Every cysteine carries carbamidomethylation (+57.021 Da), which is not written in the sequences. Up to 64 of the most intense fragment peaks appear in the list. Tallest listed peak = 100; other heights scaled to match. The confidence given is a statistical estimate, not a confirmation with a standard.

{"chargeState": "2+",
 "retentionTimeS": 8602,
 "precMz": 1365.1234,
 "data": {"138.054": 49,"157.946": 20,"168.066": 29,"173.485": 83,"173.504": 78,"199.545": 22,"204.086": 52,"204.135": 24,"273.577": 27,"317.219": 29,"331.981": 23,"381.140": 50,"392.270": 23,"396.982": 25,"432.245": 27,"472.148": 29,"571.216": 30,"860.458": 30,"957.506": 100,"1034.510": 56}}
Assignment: [+42.0106]-AECCVPVCPRPMCIPPPYADLGK
Confidence in the match: 0.90
Modifications: acetylation on the N-terminus | Formula: C117H185N31O34S5 | Error: +0.7 ppm | Explained intensity: 33% | Cleavages seen: 6 of 22 | Species: Mus musculus | Precursor neutral mass: 2728.232 Da
What each peak is: 204.135 -> y2, 317.219 -> y3, 432.245 -> y4, 860.458 -> y8, 957.506 -> y9, 1034.510 -> y18 2+

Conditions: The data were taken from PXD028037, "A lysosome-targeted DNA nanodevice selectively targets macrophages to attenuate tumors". Sample: Mus musculus. enzyme=trypsin. Fragmentation by HCD; spectra measured on Orbitrap Fusion Lumos.